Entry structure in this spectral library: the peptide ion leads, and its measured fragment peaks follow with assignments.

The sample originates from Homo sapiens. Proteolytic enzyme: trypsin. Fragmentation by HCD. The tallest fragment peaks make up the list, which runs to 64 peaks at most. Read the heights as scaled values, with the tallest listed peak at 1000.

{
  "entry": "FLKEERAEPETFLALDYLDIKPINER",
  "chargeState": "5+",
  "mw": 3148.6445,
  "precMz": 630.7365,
  "peaks": [[120.081, 493, "imm F"], [129.102, 453], [136.076, 175, "imm Y"], [157.133, 95, "LA-28 internal"], [175.119, 132, "y1"], [185.128, 109, "LA internal"], [201.123, 67, "LD-28 internal"], [207.112, 245], [227.102, 96, "EP internal"], [229.118, 73, "LD internal"], [233.164, 227, "a2"], [235.108, 72], [249.159, 73, "YL-28 internal"], [251.103, 171, "DY-28 internal"], [261.160, 75, "b2"], [277.155, 64, "YL internal"], [279.097, 116, "DY internal"], [300.155, 211, "ALD internal"], [303.213, 125], [328.150, 114, "PET internal"], [378.721, 95, "y6^2+"], [392.181, 315, "LDY internal"], [408.732, 78], [492.778, 141, "y8^2+"], [502.264, 104, "b8^2+"], [507.207, 135, "DYLD internal"], [535.760, 60], [549.320, 197, "y9^2+"], [558.976, 63], [615.313, 157, "b10^2+"], [620.294, 66], [628.341, 1000, "y5"], [634.296, 92], [643.827, 68], [651.840, 110], [656.831, 264, "b11-18^2+"], [665.836, 418, "b11^2+"], [688.364, 435, "y11^2+"], [703.373, 291], [716.431, 70], [716.931, 111], [725.371, 196], [730.365, 138, "b12-18^2+"], [739.367, 355, "b12^2+"], [744.906, 162, "y12^2+"], [756.437, 403, "y6"], [774.447, 77], [780.425, 332, "y13^2+"], [781.363, 166], [795.912, 92, "b13^2+"], [796.416, 113, "b13^2+ isotope"], [816.457, 247], [831.429, 64, "b14^2+"], [836.963, 66, "y14^2+"], [850.376, 109], [869.519, 200, "y7"], [896.387, 187], [929.540, 72], [963.464, 103], [984.546, 405, "y8"], [1003.523, 181, "b8"], [1027.428, 218], [1097.638, 75, "y9"], [1330.668, 79, "b11"]]
}
Certainty: 99%

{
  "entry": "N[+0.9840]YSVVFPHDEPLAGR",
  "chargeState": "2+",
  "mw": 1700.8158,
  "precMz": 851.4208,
  "peaks": [[110.072, 52, "imm H"], [120.082, 55, "imm F"], [129.103, 31], [136.076, 132, "imm Y"], [159.114, 45, "SV-28 internal"], [175.120, 99, "y1"], [187.109, 72, "SV internal"], [199.145, 30, "VV internal"], [219.150, 30], [232.143, 47, "y2"], [233.093, 86], [235.122, 77, "PH internal"], [244.167, 30], [251.104, 310, "a2"], [268.167, 57, "SVV-18 internal"], [279.099, 181, "b2"], [286.178, 96, "SVV internal"], [303.179, 42, "y3"], [305.151, 30], [332.163, 34], [341.221, 37], [348.121, 563, "b3-18"], [366.132, 246, "b3"], [378.169, 30], [402.168, 49], [419.194, 108], [437.204, 55, "a4"], [447.190, 426, "b4-18"], [447.727, 286, "y8^2+"], [448.186, 70], [452.719, 34], [465.200, 116, "b4"], [479.186, 31], [496.253, 252, "y9^2+"], [496.756, 253, "y9^2+ isotope"], [501.239, 41], [513.317, 303, "y5"], [518.263, 62], [519.256, 31], [536.274, 82, "a5"], [546.259, 92, "b5-18"], [549.232, 34], [564.268, 131, "b5"], [569.788, 118, "y10^2+"], [619.325, 53, "y11^2+"], [624.351, 29, "y6-18"], [642.361, 256, "y6"], [669.357, 39], [683.340, 35, "a6"], [694.333, 28], [699.417, 29], [711.341, 32, "b6"], [712.371, 61, "y13^2+"], [722.900, 74], [757.388, 136, "y7"], [794.407, 62], [842.910, 34, "prec-17^2+"], [894.447, 105, "y8"], [991.500, 1000, "y9"], [1072.605, 98], [1138.570, 351, "y10"], [1139.572, 370, "y10 isotope"], [1237.636, 150, "y11"], [1238.640, 183, "y11 isotope"]]
}
Certainty: 99%

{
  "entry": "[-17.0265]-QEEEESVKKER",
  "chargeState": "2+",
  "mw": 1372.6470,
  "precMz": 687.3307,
  "peaks": [[129.102, 319], [134.469, 55], [152.975, 55], [175.119, 508, "y1"], [188.812, 52], [195.076, 96], [213.086, 156, "a2"], [241.082, 747, "b2"], [257.196, 53, "KK internal"], [259.092, 553, "EE internal"], [272.172, 75], [299.898, 53], [303.945, 55], [304.161, 391, "y2"], [328.114, 95], [342.129, 100, "a3"], [352.113, 124, "b3-18"], [370.124, 506, "b3"], [373.730, 343, "y6^2+"], [388.134, 51, "EEE internal"], [415.229, 73, "y3-17"], [429.244, 264, "y7-18^2+"], [429.464, 54], [432.256, 625, "y3"], [438.251, 238, "y7^2+"], [439.146, 104], [471.168, 54, "a4"], [481.156, 66, "b4-18"], [483.033, 81], [493.766, 172, "y8-18^2+"], [499.167, 359, "b4"], [502.771, 261, "y8^2+"], [522.440, 54], [543.324, 114, "y4-17"], [551.685, 51], [558.288, 119, "y9-18^2+"], [558.789, 154, "y9-18^2+ isotope"], [560.351, 1000, "y4"], [567.293, 133, "y9^2+"], [567.795, 165, "y9^2+ isotope"], [574.180, 89], [628.208, 139, "b5"], [628.790, 82], [657.816, 71], [659.418, 367, "y5"], [678.324, 246, "prec-18^2+"], [697.230, 147, "b6-18"], [715.242, 88, "b6"], [737.066, 52], [746.452, 837, "y6"], [760.160, 56], [793.855, 51], [797.241, 53], [799.789, 51], [804.468, 74], [820.245, 55], [857.484, 96, "y7-18"], [875.495, 482, "y7"], [901.574, 56], [912.853, 58], [914.807, 52], [986.523, 55, "y8-18"], [1004.532, 211, "y8"], [1199.547, 95, "b10"]]
}
Certainty: 99%